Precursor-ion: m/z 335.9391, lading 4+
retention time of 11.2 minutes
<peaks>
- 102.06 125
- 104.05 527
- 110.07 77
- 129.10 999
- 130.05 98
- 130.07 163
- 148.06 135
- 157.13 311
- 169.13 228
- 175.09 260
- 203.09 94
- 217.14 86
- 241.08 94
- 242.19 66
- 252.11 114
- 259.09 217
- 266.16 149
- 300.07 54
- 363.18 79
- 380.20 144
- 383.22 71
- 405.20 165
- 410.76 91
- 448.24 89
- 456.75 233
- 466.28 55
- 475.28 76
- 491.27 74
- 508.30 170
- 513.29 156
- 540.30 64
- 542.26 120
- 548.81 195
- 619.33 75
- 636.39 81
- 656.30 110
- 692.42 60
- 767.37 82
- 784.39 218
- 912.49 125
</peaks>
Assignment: LMALKKNHKEE (almost certain)
PTMs: none; Chemical formula: C58H101N17O17S; Error: -0.7 ppm; Backbone bonds with an ion: 8 of 10; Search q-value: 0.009; Source protein: Keratin, type I cytoskeletal 9 (KRT9, P35527); Location: 285-295; Taxon: Homo sapiens; Neutral mass: 1339.727 Da; Stretches of unproven order: L1-M2, K9-E10
Assignments:
102.06 → imm. E
104.05 → imm. M
110.07 → imm. H
130.05 → y1-18
148.06 → y1
175.09 → internal-MA-28
203.09 → internal-MA
217.14 → a2
242.19 → internal-LK
252.11 → internal-NH
259.09 → y2-18
266.16 → internal-HK
380.20 → internal-KNH
405.20 → y3
448.24 → y7-17^2
456.75 → y7^2
508.30 → internal-KKNH
513.29 → y8^2
540.30 → y9-17^2
542.26 → y4
548.81 → y9^2
656.30 → y5
767.37 → y6-17
784.39 → y6
912.49 → y7

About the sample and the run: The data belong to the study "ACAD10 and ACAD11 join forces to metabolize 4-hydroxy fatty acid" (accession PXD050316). This one is from Homo sapiens. Sample conditions: material: cell lysate affinity pull-down; extract: anti-HA pull-down. Protein cleavage by Glu-C. Instrument: Orbitrap Fusion Lumos, HCD.